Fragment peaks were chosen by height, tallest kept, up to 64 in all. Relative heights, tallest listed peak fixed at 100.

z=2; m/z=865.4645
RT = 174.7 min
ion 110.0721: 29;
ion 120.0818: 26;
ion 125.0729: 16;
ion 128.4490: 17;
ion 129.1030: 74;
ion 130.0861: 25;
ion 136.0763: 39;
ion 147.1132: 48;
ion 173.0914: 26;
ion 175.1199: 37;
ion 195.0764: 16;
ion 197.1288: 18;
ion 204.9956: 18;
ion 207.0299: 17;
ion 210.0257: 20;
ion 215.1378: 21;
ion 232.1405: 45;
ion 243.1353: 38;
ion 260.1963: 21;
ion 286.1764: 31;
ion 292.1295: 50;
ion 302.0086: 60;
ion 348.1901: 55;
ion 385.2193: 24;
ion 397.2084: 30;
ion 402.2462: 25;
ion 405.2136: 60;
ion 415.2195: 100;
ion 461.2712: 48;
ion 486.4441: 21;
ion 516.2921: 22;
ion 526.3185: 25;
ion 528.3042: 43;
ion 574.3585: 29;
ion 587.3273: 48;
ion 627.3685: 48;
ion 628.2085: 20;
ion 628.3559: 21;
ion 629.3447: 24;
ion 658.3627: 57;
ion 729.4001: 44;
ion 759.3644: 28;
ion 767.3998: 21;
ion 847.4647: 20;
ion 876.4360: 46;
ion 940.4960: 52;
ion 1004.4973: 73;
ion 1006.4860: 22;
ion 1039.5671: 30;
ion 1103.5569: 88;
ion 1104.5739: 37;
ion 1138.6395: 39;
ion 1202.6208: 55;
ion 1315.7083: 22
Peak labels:
* 175.12 = y1
* 232.14 = y2
* 402.25 = y4
* 516.29 = y5
* 587.33 = y6
* 658.36 = y7
* 729.40 = y8
* 876.44 = y9
* 1004.50 = y10
* 1103.56 = y11
* 1202.62 = y12
* 1315.71 = y13
* 173.09 = b2
* 286.18 = b3
* 415.22 = b4
* 528.30 = b5
* 627.37 = b6
* 385.22 = y4-NH3
* 940.50 = y10-CH4SO
* 1039.57 = y11-CH4SO
* 1138.64 = y12-CH4SO
* 397.21 = b4-H2O
* 215.14 = IE-CO internal
* 243.14 = IE internal
Candidate: TAIEIVVQM(+15.99)AAANGIGR
Certainty: high
Modified residues: oxidation on M9; Chemical formula: C73H128N22O24S; Calculated monoisotopic mass: 1728.9193 Da; Error: -2.8 ppm; Bonds covered: 14 of 16; Protein match: Phosphoglucomutase-like protein 5 (PGM5, Q15124)

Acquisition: This sample is of Homo sapiens origin. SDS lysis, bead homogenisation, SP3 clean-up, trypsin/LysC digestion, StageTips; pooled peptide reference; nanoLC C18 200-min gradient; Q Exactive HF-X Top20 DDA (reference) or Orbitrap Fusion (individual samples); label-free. Conditions of this sample: run type: pooled QC; method: Q Exactive HF-X, label-free data-dependent acquisition, unfractionated. Proteins were digested with trypsin. Fragmentation technique: HCD.